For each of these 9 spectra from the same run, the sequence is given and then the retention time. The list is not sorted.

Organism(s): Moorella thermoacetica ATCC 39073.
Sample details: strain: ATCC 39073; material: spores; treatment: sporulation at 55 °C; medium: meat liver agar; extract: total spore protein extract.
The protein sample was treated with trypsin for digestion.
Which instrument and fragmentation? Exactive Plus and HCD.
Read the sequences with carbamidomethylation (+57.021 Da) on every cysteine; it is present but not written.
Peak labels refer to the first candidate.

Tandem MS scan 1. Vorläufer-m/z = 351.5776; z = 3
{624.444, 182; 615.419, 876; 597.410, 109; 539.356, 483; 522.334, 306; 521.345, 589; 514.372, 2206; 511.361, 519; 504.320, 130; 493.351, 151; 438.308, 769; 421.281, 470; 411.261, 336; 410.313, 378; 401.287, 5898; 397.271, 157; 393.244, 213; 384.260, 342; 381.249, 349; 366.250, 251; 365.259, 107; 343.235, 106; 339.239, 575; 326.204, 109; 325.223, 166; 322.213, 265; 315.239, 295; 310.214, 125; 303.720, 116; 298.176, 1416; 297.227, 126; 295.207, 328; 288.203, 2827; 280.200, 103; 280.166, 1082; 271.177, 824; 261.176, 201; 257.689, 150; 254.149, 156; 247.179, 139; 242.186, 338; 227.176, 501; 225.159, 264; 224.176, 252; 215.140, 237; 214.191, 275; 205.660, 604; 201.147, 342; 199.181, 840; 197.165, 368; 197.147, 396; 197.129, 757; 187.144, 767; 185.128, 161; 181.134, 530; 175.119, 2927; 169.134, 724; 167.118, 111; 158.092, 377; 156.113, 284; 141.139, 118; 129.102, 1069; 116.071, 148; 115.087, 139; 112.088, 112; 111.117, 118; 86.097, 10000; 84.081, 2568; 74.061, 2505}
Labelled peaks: 175.119 [y1+ +R], 288.203 [y2+ +L], 401.287 [y3+ +L], 201.147 [y3++], 514.372 [y4+ +I], 257.689 [y4++], 615.419 [y5+ +T], 242.186 [b2+ +KI], 339.239 [b3+ +P], 438.308 [b4+ +V], 539.356 [b5+ +T], 158.092 [y1-NH3+], 271.177 [y2-NH3+], 384.260 [y3-NH3+], 597.410 [y5-H2O+], 397.271 [y7-H2O++], 224.176 [b2-H2O+], 225.159 [b2-NH3+], 322.213 [b3-NH3+], 421.281 [b4-NH3+], 521.345 [b5-H2O+], 522.334 [b5-NH3+], 261.176 [b5-H2O++], 214.191 [a2+], 410.313 [a4+], 511.361 [a5+], 169.134 [int(PV-CO)], 187.144 [int(TI-CO)], 197.129 [int(PV)], 199.181 [int(IL-CO)], 215.140 [int(TI)], 227.176 [int(IL)], 280.166 [int(PVT-H2O)], 298.176 [int(PVT)], 310.214 [int(IPV)], 411.261 [int(IPVT)], 74.061 [immonium T], 84.081 [immonium K-NH3], 86.097 [immonium L/I], 112.088 [immonium R-NH3]
Peptide candidates: {"KIPVTILLR": 0.99}
RT (min): 50.7

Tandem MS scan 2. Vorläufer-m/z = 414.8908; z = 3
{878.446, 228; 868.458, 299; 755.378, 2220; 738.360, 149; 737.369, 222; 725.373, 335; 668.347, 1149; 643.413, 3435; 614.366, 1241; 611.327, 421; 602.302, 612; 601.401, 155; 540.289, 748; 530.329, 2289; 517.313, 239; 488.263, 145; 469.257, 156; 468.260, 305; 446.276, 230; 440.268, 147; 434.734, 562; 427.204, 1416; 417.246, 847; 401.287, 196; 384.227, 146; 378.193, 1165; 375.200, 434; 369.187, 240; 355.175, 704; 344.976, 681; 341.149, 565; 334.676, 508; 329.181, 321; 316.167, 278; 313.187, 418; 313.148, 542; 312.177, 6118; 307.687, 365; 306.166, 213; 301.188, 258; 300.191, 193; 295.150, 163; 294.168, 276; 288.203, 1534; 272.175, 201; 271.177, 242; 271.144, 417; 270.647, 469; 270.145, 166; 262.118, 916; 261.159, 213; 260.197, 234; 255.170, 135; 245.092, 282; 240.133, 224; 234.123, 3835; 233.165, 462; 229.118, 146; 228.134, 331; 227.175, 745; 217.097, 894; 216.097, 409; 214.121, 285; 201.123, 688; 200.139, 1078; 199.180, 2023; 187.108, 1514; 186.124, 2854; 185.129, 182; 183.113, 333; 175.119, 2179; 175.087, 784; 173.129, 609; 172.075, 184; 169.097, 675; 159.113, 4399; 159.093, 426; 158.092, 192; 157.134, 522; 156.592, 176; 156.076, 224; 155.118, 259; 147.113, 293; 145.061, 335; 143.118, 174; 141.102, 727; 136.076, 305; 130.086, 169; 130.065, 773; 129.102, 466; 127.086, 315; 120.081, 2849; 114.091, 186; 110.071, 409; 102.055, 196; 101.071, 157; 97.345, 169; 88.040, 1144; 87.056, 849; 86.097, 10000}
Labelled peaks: 175.119 [y1+ +R], 312.177 [y2+ +H], 156.592 [y2++], 427.204 [y3+ +D], 540.289 [y4+ +I], 270.647 [y4++], 611.327 [y5+ +A], 306.166 [y5++], 668.347 [y6+ +G], 334.676 [y6++], 755.378 [y7+ +S], 378.193 [y7++], 868.458 [y8+ +L], 434.734 [y8++], 262.118 [b2+ +NF], 375.200 [b3+ +I], 158.092 [y1-NH3+], 294.168 [y2-H2O+], 295.150 [y2-NH3+], 737.369 [y7-H2O+], 369.187 [y7-H2O++], 245.092 [b2-NH3+], 87.056 [a1+], 234.123 [a2+], 145.061 [int(SG)], 157.134 [int(AI-CO)], 173.129 [int(LS-CO)], 183.113 [int(LS-H2O)], 185.129 [int(AI)], 199.180 [int(IL-CO)], 201.123 [int(LS)], 216.097 [int(SGA)], 227.175 [int(IL)], 229.118 [int(ID)], 233.165 [int(FI-CO)], 261.159 [int(FI)], 329.181 [int(LSGA)], 86.097 [immonium L/I], 88.040 [immonium D], 110.071 [immonium H], 120.081 [immonium F]
Peptide candidates: {"NFILSGAIDHR": 0.99}
RT (min): 47.1

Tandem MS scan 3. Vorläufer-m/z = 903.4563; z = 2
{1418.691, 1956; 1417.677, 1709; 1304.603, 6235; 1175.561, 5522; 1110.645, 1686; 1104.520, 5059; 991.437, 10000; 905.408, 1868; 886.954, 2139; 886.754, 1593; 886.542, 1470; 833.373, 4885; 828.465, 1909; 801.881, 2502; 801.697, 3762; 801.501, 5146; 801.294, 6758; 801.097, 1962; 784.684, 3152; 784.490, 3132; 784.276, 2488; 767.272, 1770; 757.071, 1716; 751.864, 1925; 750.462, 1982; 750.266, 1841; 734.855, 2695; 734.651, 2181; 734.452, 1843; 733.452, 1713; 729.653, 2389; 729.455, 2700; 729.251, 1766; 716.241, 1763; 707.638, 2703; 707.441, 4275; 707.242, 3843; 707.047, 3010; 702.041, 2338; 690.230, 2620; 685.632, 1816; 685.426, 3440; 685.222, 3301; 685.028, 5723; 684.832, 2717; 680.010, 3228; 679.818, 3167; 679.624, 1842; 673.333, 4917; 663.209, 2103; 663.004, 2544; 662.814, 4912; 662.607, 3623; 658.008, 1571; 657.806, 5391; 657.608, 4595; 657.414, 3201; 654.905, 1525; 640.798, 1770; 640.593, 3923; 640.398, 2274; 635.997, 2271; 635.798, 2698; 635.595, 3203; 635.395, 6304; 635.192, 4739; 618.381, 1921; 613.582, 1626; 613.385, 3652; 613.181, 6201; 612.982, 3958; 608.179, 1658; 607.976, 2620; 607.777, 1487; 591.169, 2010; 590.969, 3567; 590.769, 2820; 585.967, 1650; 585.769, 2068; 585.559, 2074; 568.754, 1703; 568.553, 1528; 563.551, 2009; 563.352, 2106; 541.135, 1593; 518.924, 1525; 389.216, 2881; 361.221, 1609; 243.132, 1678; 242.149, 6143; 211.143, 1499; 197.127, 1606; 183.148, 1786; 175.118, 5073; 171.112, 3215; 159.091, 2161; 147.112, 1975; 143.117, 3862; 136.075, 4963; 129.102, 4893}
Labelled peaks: 175.118 [y1+ +R], 673.333 [y5+], 833.373 [y6+ +C], 991.437 [y8+ +SA], 1104.520 [y9+ +L], 1175.561 [y10+ +A], 1304.603 [y11+ +E], 1417.677 [y12+ +I], 171.112 [b2+ +GI], 242.149 [b3+ +A], 389.216 [b4+ +F], 143.117 [a2+], 361.221 [a4+], 159.091 [immonium W], 1418.691 [y12+ isotope]
Peptide candidates: {"GIAFIEALSACPTNWR": 0.99}
RT (min): 76.7

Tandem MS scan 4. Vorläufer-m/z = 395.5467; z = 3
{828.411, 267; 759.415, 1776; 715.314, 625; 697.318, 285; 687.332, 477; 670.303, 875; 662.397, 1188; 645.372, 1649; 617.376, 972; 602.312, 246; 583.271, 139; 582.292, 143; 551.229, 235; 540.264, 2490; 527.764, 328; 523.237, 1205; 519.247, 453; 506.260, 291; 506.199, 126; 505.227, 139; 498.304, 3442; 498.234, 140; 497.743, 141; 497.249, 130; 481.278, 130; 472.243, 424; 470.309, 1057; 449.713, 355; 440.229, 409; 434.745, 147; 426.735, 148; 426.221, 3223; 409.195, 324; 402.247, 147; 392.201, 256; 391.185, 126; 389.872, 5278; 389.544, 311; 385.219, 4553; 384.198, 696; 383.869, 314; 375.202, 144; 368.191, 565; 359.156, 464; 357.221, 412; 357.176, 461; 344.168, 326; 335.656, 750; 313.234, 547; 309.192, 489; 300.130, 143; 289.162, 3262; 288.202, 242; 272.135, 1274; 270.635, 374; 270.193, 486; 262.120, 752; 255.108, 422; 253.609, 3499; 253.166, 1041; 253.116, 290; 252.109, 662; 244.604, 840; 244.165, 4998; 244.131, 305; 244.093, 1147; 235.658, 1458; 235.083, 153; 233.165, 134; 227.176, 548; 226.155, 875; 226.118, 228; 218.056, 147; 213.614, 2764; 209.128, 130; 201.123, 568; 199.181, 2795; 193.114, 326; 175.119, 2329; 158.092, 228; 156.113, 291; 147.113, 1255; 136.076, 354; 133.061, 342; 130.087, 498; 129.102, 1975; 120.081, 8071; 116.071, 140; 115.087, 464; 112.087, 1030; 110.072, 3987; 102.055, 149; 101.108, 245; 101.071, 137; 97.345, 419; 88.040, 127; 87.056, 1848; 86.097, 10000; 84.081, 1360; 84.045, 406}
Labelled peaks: 175.119 [y1+ +R], 289.162 [y2+ +N], 426.221 [y3+ +H], 213.614 [y3++], 540.264 [y4+ +N], 270.635 [y4++], 687.332 [y5+ +F], 344.168 [y5++], 270.193 [b2+ +LR], 385.219 [b3+ +D], 193.114 [b3++], 498.304 [b4+ +I], 645.372 [b5+ +F], 759.415 [b6+ +N], 158.092 [y1-NH3+], 272.135 [y2-NH3+], 409.195 [y3-NH3+], 523.237 [y4-NH3+], 262.120 [y4-NH3++], 670.303 [y5-NH3+], 335.656 [y5-NH3++], 392.201 [y6-NH3++], 449.713 [y7-NH3++], 527.764 [y8-NH3++], 253.166 [b2-NH3+], 368.191 [b3-NH3+], 481.278 [b4-NH3+], 440.229 [b7-NH3++], 497.249 [b8-NH3++], 357.221 [a3+], 470.309 [a4+], 617.376 [a5+], 389.544 [precursor-H2O+++], 389.872 [precursor-NH3+++], 252.109 [int(NH)], 375.202 [int(IFN)], 86.097 [immonium L/I], 87.056 [immonium N], 88.040 [immonium D], 110.072 [immonium H], 112.087 [immonium R-NH3], 120.081 [immonium F]
Peptide candidates: {"LRDIFNHNR": 0.99}
RT (min): 25.8

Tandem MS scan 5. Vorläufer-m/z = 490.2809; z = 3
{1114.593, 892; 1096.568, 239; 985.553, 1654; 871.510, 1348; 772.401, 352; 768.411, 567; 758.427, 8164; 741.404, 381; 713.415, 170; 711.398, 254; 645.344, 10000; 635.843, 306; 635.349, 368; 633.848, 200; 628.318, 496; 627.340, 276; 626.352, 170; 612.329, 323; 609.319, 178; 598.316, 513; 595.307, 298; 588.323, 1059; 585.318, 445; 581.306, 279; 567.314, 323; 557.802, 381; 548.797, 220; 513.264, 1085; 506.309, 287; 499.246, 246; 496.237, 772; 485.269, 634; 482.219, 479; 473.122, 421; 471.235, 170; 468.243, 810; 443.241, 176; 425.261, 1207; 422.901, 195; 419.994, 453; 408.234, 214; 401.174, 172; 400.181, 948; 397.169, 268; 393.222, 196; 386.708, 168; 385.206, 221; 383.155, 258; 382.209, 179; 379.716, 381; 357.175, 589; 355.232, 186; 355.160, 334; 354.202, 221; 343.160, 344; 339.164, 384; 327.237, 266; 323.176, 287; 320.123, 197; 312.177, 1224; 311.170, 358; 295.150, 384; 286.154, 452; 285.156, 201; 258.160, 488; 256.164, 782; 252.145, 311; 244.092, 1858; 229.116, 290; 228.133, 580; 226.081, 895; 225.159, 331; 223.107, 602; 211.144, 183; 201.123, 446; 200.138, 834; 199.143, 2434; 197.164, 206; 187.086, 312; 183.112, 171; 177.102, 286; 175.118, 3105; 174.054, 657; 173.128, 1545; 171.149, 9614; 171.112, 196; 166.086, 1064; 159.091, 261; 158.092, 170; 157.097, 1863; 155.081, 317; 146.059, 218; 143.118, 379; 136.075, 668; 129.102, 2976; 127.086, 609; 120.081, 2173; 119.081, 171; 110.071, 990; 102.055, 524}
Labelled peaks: 175.118 [y1+ +R], 312.177 [y2+ +H], 425.261 [y3+ +L], 588.323 [y4+ +Y], 645.344 [y5+ +G], 323.176 [y5++], 758.427 [y6+ +I], 379.716 [y6++], 871.510 [y7+ +I], 985.553 [y8+ +N], 1114.593 [y9+ +E], 557.802 [y9++], 635.843 [y11++ +GV], 199.143 [b2+ +VV], 256.164 [b3+ +G], 355.232 [b4+ +V], 598.316 [b6+ +EN], 711.398 [b7+ +I], 158.092 [y1-NH3+], 295.150 [y2-NH3+], 408.234 [y3-NH3+], 286.154 [y4-NH3++], 628.318 [y5-NH3+], 741.404 [y6-NH3+], 548.797 [y9-H2O++], 171.149 [a2+], 327.237 [a4+], 129.102 [int(VG-CO)], 143.118 [int(IG-CO)], 157.097 [int(VG)], 171.112 [int(IG)], 200.138 [int(NI-CO)], 201.123 [int(VE-CO)], 226.081 [int(EN-H2O)], 228.133 [int(NI)], 229.116 [int(VE)], 244.092 [int(EN)], 339.164 [int(ENI-H2O)], 343.160 [int(VEN)], 357.175 [int(ENI)], 385.206 [int(VGVE)], 400.181 [int(GVEN)], 471.235 [int(GYLH)], 102.055 [immonium E], 110.071 [immonium H], 136.075 [immonium Y]
Peptide candidates: {"VVGVENIIGYLHR": 0.99}
RT (min): 65.5

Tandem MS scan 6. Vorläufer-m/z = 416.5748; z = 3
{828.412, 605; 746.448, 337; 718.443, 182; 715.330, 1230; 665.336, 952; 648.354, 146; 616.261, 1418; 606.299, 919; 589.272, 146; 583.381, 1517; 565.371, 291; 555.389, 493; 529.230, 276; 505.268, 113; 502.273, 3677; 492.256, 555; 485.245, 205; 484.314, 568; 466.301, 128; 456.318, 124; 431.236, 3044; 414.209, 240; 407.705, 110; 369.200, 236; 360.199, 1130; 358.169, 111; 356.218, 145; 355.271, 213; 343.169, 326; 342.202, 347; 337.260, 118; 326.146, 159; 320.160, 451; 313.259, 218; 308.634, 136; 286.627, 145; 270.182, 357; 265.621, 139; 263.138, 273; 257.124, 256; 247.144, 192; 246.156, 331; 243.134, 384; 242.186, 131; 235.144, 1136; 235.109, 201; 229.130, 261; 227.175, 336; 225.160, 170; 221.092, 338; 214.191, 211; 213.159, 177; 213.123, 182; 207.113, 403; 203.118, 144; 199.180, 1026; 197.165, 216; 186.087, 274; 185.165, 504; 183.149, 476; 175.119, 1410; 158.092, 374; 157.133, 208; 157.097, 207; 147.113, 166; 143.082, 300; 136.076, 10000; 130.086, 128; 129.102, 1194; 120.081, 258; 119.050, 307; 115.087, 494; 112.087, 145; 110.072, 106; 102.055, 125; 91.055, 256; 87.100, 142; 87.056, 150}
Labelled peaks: 175.119 [y1+ +R], 246.156 [y2+ +A], 360.199 [y3+ +N], 431.236 [y4+ +A], 502.273 [y5+ +A], 665.336 [y6+ +Y], 242.186 [b2+ +KI], 355.271 [b3+ +I], 484.314 [b4+ +E], 583.381 [b5+ +V], 746.448 [b6+ +Y], 158.092 [y1-NH3+], 229.130 [y2-NH3+], 343.169 [y3-NH3+], 414.209 [y4-NH3+], 485.245 [y5-NH3+], 225.160 [b2-NH3+], 337.260 [b3-H2O+], 466.301 [b4-H2O+], 565.371 [b5-H2O+], 214.191 [a2+], 456.318 [a4+], 555.389 [a5+], 115.087 [int(AA-CO)], 143.082 [int(AA)], 186.087 [int(AN)], 199.180 [int(II-CO)], 207.113 [int(YA-CO)], 227.175 [int(II)], 235.109 [int(YA)], 235.144 [int(VY-CO)], 243.134 [int(IE)], 257.124 [int(AAN)], 263.138 [int(VY)], 342.202 [int(IEV)], 356.218 [int(IIE)], 505.268 [int(IEVY)], 87.056 [immonium N], 102.055 [immonium E], 112.087 [immonium R-NH3], 136.076 [immonium Y]
Peptide candidates: {"KIIEVYAANAR": 0.99}
RT (min): 31.3

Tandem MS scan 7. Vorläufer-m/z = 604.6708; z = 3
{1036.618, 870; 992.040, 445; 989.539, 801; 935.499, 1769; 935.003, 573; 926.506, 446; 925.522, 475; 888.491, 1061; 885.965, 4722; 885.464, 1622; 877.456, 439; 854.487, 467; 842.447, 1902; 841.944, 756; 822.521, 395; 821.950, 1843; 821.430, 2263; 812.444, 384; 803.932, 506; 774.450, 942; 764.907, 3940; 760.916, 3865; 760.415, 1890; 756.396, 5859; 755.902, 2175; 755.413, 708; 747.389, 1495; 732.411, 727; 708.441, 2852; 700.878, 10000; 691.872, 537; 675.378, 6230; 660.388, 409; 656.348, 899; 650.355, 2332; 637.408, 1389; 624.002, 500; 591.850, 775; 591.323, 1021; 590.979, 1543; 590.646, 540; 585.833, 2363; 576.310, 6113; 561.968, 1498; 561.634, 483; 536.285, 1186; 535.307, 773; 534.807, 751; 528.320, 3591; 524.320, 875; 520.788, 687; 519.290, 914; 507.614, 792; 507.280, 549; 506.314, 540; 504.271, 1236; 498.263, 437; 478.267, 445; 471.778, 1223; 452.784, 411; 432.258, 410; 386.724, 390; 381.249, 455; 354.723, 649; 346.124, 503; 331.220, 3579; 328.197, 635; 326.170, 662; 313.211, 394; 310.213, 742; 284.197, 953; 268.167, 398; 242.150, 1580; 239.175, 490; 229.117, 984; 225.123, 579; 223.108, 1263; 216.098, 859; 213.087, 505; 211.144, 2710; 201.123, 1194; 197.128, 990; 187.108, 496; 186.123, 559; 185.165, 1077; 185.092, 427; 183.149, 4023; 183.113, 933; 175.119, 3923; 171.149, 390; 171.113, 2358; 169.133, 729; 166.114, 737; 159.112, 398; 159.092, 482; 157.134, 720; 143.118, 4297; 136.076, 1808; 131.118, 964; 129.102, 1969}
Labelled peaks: 175.119 [y1+ +R], 331.220 [y2+ +R], 166.114 [y2++], 386.724 [y7++], 471.778 [y9++ +AV], 528.320 [y10++ +I], 585.833 [y11++ +D], 650.355 [y12++ +E], 700.878 [y13++ +T], 764.907 [y14++ +Q], 171.113 [b2+ +GL], 284.197 [b3+ +L], 313.211 [y2-H2O+], 656.348 [y6-NH3+], 755.413 [y7-NH3+], 854.487 [y8-NH3+], 925.522 [y9-NH3+], 691.872 [y13-H2O++], 755.902 [y14-H2O++], 756.396 [y14-NH3++], 812.444 [y15-H2O++], 143.118 [a2+], 346.124 [int(TED)]
Peptide candidates: {"GLLQTEDIAVVGAVDRR": 0.99}
Apparently also in the isolation window: KAGAPVLAITNVVGSSVAR (3+, m/z 604.02): 328.197 [b4+], 432.258 [y4+], 519.290 [y5+], 524.320 [b6+], 576.310 [y6+], 675.378 [y7+], 708.441 [b8+], 774.450 [y8+], 888.491 [y9+], 989.539 [y10+], 1036.618 [b11+]
RT (min): 56.2

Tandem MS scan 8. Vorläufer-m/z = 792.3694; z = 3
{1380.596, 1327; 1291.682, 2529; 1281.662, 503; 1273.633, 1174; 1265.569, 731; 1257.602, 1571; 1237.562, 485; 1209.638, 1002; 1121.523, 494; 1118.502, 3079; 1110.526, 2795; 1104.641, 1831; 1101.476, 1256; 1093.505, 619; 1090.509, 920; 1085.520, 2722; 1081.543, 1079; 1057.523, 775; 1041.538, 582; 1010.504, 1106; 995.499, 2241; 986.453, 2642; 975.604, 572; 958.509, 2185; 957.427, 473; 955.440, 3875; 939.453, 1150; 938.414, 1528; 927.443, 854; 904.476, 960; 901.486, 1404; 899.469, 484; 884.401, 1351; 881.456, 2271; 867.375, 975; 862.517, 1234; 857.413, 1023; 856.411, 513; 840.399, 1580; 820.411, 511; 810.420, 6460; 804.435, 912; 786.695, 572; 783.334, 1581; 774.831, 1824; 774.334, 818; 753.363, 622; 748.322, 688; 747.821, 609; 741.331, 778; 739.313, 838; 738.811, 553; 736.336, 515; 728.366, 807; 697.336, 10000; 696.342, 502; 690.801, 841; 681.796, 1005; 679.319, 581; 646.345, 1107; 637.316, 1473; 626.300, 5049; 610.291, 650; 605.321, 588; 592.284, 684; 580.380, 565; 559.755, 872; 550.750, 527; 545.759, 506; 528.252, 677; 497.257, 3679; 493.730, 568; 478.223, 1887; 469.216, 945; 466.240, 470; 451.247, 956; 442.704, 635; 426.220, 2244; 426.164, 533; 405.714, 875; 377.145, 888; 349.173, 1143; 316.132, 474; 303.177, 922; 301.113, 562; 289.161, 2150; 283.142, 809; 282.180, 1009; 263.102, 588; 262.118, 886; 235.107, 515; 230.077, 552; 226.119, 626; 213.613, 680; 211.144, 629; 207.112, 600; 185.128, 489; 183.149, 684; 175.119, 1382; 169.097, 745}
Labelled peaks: 175.119 [y1+ +R], 289.161 [y3+ +GG], 426.220 [y4+ +H], 213.613 [y4++], 497.257 [y5+ +A], 626.300 [y6+ +E], 697.336 [y7+ +A], 349.173 [y7++], 810.420 [y8+ +L], 405.714 [y8++], 881.456 [y9+ +A], 995.499 [y10+ +N], 1110.526 [y11+ +D], 1257.602 [y12+ +F], 528.252 [b4+], 696.342 [b6+ +PA], 753.363 [b7+ +G], 884.401 [b8+ +M], 442.704 [b8++], 955.440 [b9+ +A], 478.223 [b9++], 1118.502 [b10+ +Y], 559.755 [b10++], 1265.569 [b11+ +F], 1380.596 [b12+ +D], 690.801 [b12++], 747.821 [b13++ +N], 783.334 [b14++ +A], 1093.505 [y11-NH3+], 679.319 [b6-NH3+], 736.336 [b7-NH3+], 867.375 [b8-NH3+], 938.414 [b9-NH3+], 469.216 [b9-H2O++], 1101.476 [b10-NH3+], 550.750 [b10-H2O++], 681.796 [b12-H2O++], 739.313 [b13-NH3++], 774.334 [b14-H2O++], 774.831 [b14-NH3++], 856.411 [a8+], 927.443 [a9+], 1090.509 [a10+], 786.695 [precursor-NH3+++], 169.097 [int(PA)], 185.128 [int(AL)], 207.112 [int(AY-CO)], 226.119 [int(PAG)], 230.077 [int(DN)], 235.107 [int(AY)], 263.102 [int(FD)], 301.113 [int(DNA)], 377.145 [int(FDN)], 426.164 [int(YFD)], 748.322 [b13++ isotope]
Peptide candidates: {"QENRPAGMAYFDNALAEAHGGR": 0.99}
Apparently also in the isolation window: KPQIIGPQIEPAM[Oxidation]GPPLQYQR (3+, m/z 793.10): 303.177 [y2+], 466.240 [y3+], 580.380 [b5+], 804.435 [y6+], 862.517 [b8+], 901.486 [y7+], 958.509 [y8+], 1104.641 [b10+], 1273.633 [y11+]
RT (min): 52.9

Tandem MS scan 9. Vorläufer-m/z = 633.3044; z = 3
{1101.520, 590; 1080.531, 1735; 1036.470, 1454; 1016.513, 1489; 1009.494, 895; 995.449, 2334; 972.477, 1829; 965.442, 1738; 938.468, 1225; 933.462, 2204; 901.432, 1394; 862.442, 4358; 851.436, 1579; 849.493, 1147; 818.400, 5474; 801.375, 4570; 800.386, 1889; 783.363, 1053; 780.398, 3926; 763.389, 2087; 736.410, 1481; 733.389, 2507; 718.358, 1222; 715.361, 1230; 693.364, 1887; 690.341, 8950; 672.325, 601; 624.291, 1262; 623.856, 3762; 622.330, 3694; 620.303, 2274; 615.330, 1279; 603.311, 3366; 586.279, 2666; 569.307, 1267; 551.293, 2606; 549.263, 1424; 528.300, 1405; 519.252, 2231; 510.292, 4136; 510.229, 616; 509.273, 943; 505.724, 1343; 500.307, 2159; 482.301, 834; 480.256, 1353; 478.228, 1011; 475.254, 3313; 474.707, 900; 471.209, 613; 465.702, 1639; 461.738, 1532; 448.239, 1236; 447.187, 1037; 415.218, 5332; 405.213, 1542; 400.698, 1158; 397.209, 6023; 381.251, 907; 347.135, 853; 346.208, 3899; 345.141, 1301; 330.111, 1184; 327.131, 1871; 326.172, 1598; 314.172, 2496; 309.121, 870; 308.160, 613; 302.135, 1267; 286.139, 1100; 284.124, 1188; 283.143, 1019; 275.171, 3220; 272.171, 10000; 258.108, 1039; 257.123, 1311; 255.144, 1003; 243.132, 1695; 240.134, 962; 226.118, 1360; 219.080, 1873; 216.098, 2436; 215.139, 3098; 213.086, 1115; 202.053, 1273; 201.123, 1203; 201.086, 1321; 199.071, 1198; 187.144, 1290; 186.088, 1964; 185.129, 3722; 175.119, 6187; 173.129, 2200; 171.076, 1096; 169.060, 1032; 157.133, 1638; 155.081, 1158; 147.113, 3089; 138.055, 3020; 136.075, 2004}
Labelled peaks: 147.113 [y1+ +K], 275.171 [y3+ +GA], 346.208 [y4+ +A], 475.254 [y5+ +E], 603.311 [y6+ +Q], 690.341 [y7+ +S], 818.400 [y8+ +Q], 965.442 [y9+ +M[Oxidation]], 1036.470 [y10+ +A], 405.213 [b3+ +FKE], 620.303 [b5+ +SQ], 733.389 [b6+ +L], 933.462 [b8+ +EA], 201.123 [y2-NH3+], 586.279 [y6-NH3+], 672.325 [y7-H2O+], 800.386 [y8-H2O+], 801.375 [y8-NH3+], 400.698 [y8-H2O++], 901.432 [y9-CH4SO+], 474.707 [y9-NH3++], 972.477 [y10-CH4SO+], 510.229 [y10-NH3++], 1101.520 [y11-CH4SO+], 258.108 [int(EAG)], 314.172 [int(LEA)], 327.131 [int(ESQ-H2O)], 345.141 [int(ESQ)], 347.135 [int(AM[Oxidation]Q)]
Peptide candidates: {"FKESQLEAM[Oxidation]QSQEAGAK": 0.99}
RT (min): 25.5